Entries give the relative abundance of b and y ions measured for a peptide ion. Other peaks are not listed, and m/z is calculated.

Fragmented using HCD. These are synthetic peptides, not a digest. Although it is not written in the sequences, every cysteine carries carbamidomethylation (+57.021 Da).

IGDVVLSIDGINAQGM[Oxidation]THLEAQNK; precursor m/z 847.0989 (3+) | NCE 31
m/z 286.140: 999 = b3, m/z 385.208: 549 = b4, m/z 484.277: 447 = b5, m/z 971.968: 294 = y18++, m/z 460.251: 291 = y4,
m/z 1028.510: 265 = y19++, m/z 871.910: 265 = y16++, m/z 814.396: 231 = y15++, m/z 261.156: 212 = y2, m/z 940.485: 201 = y8,
m/z 589.294: 186 = y5, m/z 1144.542: 182 = y10, m/z 729.344: 157 = y13++, m/z 928.452: 148 = y17++, m/z 1457.680: 131 = y13,
m/z 839.437: 116 = y7, m/z 702.378: 110 = y6, m/z 1078.044: 99 = y20++, m/z 389.214: 92 = y3, m/z 1343.637: 89 = y12,
m/z 171.113: 86 = b2, m/z 1272.600: 69 = y11, m/z 672.322: 68 = y12++, m/z 597.361: 60 = b6, m/z 147.113: 55 = y1,
m/z 1087.520: 40 = y9, m/z 785.886: 37 = y14++, m/z 684.393: 36 = b7, m/z 919.459: 25 = b18++, m/z 1627.786: 23 = y15,
m/z 572.774: 22 = y10++, m/z 636.804: 21 = y11++, m/z 912.504: 21 = b9, m/z 1040.523: 18 = b20++, m/z 1742.813: 15 = y16

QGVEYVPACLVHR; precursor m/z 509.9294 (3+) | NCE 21
m/z 426.729: 999 = y7++, m/z 557.795: 469 = y9++, m/z 476.263: 412 = y8++, m/z 622.316: 305 = y10++, m/z 852.451: 233 = y7,
m/z 677.335: 112 = b12++, m/z 671.850: 82 = y11++, m/z 577.262: 72 = b5, m/z 285.156: 71 = b3, m/z 700.361: 65 = y12++,
m/z 411.246: 62 = y3, m/z 684.361: 57 = y5, m/z 524.330: 56 = y4, m/z 186.087: 38 = b2, m/z 755.398: 37 = y6,
m/z 175.119: 30 = y1, m/z 342.684: 27 = y5++, m/z 312.178: 24 = y2, m/z 414.198: 24 = b4, m/z 262.669: 14 = y4++,
m/z 1004.451: 8 = b9, m/z 206.127: 6 = y3++

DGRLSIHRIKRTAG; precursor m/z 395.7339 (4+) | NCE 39
m/z 469.786: 999 = y8++, m/z 526.328: 264 = y9++, m/z 488.967: 236 = y13+++, m/z 529.273: 235 = b5, m/z 401.256: 195 = y7++,
m/z 569.844: 180 = y10++, m/z 645.404: 147 = y6, m/z 442.241: 117 = b4, m/z 532.320: 104 = y5, m/z 313.526: 88 = y8+++,
m/z 626.386: 85 = y11++, m/z 404.225: 55 = y4, m/z 147.076: 47 = y2, m/z 165.082: 30 = b3++, m/z 173.056: 25 = b2

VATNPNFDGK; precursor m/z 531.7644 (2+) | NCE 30
m/z 677.325: 999 = y6, m/z 892.416: 471 = y8, m/z 171.113: 347 = b2, m/z 791.368: 230 = y7, m/z 963.453: 191 = y9,
m/z 204.134: 126 = y2, m/z 339.166: 108 = y6++, m/z 272.160: 76 = b3, m/z 466.230: 69 = y4, m/z 580.273: 53 = y5,
m/z 319.161: 50 = y3, m/z 446.712: 32 = y8++, m/z 396.188: 32 = y7++, m/z 386.203: 26 = b4, m/z 147.113: 14 = y1,
m/z 482.230: 7 = y9++, m/z 859.394: 5 = b8

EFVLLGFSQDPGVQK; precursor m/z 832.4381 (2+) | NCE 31
m/z 528.314: 999 = y5, m/z 1062.521: 795 = y10, m/z 376.187: 637 = b3, m/z 277.118: 485 = b2, m/z 1175.605: 322 = y11,
m/z 858.432: 313 = y8, m/z 489.271: 263 = b4, m/z 1005.500: 179 = y9, m/z 1288.690: 155 = y12, m/z 147.113: 148 = y1,
m/z 643.341: 111 = y6, m/z 275.171: 110 = y2, m/z 602.355: 77 = b5, m/z 771.400: 74 = y7, m/z 588.306: 68 = y11++,
m/z 1387.758: 50 = y13, m/z 659.376: 47 = b6, m/z 1136.562: 42 = b10, m/z 644.848: 36 = y12++, m/z 806.445: 34 = b7

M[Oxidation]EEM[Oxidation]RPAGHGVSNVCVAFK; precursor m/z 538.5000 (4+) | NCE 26
m/z 624.317: 999 = y5, m/z 714.803: 719 = b13++, m/z 464.287: 478 = y4, m/z 924.461: 368 = y8, m/z 625.638: 328 = y17+++,
m/z 564.732: 290 = b10++, m/z 764.338: 263 = b14++, m/z 668.652: 237 = y18+++, m/z 147.113: 236 = y1, m/z 365.218: 218 = y3,
m/z 294.181: 183 = y2, m/z 614.266: 178 = b11++, m/z 476.871: 158 = b13+++, m/z 723.386: 157 = y6, m/z 312.662: 152 = y5++,
m/z 657.782: 121 = b12++, m/z 837.429: 116 = y7, m/z 582.624: 110 = y16+++, m/z 376.824: 106 = b10+++, m/z 362.197: 95 = y6++,
m/z 929.406: 92 = b17++, m/z 409.846: 91 = b11+++, m/z 721.864: 87 = y14++, m/z 438.857: 85 = b12+++, m/z 536.221: 72 = b9++,
m/z 509.894: 64 = b14+++, m/z 844.353: 60 = b15++, m/z 439.181: 53 = b7++, m/z 277.085: 38 = b2, m/z 183.113: 21 = y3++